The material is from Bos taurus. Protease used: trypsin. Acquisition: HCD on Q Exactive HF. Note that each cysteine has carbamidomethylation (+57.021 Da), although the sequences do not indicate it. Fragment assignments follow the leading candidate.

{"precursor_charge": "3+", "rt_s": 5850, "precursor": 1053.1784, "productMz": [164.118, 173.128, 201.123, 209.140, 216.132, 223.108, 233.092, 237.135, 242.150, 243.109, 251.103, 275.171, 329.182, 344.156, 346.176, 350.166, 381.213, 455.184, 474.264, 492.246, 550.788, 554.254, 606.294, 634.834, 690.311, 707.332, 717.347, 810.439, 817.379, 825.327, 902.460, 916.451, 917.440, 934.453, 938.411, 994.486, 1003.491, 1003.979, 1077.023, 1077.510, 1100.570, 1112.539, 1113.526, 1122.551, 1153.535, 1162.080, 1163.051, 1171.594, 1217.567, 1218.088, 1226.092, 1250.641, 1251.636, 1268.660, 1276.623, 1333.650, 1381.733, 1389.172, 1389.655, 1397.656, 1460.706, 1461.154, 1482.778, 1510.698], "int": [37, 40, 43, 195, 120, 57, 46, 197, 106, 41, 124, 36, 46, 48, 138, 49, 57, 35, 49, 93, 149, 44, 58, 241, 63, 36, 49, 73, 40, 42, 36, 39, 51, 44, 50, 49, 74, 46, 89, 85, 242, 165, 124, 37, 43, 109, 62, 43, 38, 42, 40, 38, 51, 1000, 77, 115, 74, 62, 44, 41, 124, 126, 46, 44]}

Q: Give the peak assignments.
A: internal-SI-CO = 173.13; internal-SI = 201.12; a2 = 223.11; b2-H2O = 233.09; internal-IQ = 242.15; internal-QN = 243.11; b2 = 251.10; y2 = 275.17; internal-SIQ = 329.18; internal-QNT = 344.16; b3-H2O = 346.18; y4 = 474.26; b4 = 492.25; y10 2+ = 550.79; b5 = 606.29; y12 2+ = 634.83; b6-NH3 = 690.31; b6 = 707.33; y6 = 717.35; b7-H2O = 817.38; y8 = 902.46; b8-H2O = 916.45; b8-NH3 = 917.44; b8 = 934.45; y18-H2O 2+ = 994.49; y18 2+ = 1003.49; y19 2+ = 1077.02; y10 = 1100.57; y20 2+ = 1112.54; y21 2+ = 1162.08; y11 = 1171.59; y22-NH3 2+ = 1217.57; y22 2+ = 1226.09; y12-H2O = 1250.64; y12-NH3 = 1251.64; y12 = 1268.66; y23 2+ = 1276.62; y24 2+ = 1333.65; y13 = 1381.73; y25-NH3 2+ = 1389.17; y25 2+ = 1397.66; y14 = 1482.78

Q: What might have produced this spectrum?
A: YSIQNTQVAFCFSETIPAPTGKNEAQQK, very high, 99%

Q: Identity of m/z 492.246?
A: The peak at m/z 492.246 is b4: the first 4 residues (YSIQ), charge 1+.

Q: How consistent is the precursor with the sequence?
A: The m/z should be 1053.1801 in theory, so the error is -1.7 ppm.

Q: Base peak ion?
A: m/z 1268.660 is y12: the last 12 residues (PAPTGKNEAQQK), charge 1+.